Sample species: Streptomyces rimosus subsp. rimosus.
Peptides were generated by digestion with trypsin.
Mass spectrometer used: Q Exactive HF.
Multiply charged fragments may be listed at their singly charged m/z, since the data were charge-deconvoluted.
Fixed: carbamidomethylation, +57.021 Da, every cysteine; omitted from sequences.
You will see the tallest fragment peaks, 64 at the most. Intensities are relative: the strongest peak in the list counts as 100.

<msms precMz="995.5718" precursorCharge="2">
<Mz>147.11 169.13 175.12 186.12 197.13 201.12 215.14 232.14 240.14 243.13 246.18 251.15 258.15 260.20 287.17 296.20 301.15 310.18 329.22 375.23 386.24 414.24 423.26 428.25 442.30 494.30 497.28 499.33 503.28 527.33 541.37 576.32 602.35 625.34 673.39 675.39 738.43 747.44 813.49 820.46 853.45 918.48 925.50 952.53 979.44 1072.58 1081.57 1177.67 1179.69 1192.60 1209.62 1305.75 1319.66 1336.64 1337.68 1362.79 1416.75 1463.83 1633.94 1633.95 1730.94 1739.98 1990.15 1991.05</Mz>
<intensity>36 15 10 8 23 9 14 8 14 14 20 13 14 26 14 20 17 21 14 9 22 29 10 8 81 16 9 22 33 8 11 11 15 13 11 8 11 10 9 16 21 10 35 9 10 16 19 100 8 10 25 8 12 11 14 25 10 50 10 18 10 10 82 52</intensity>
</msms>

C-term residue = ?
Lysine (K).

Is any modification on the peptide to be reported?
The answer is no.

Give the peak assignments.
ion	m/z
y1 +K	147.11
y2 +L	260.20
y3 +D	375.23
y5 +GA	503.28
y6 +V	602.35
y7 +A	673.39
y8 +F	820.46
y11 +PFI	1177.67
y13 +GK	1362.79
y14 +T	1463.83
y16 +GI	1633.94
b2 +IS	201.12
b3 +G	258.15
b5 +VG	414.24
b6 +I	527.33
b9 +TGK	813.49
y4-H2O	428.25
b3-H2O	240.14
a5	386.24
a6	499.33
prec	1990.15
TGK internal	287.17
SGVG internal	301.15
PFIFA internal	576.32
PFIFAV internal	675.39

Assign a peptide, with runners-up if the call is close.
ISGVGITGKPFIFAVGADLK (0.99)

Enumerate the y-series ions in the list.
y1, y2, y3, y5, y6, y7, y8, y11, y13, y14 and y16.

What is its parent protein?
Fatty acid oxidation complex subunit alpha (fadJ2, A0ABY3YXY3), residues 77 to 96.

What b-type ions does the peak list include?
b2, b3, b5, b6 and b9.

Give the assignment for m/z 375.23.
The signal at m/z 375.23 corresponds to y3, namely the last 3 residues (DLK), charge 1+.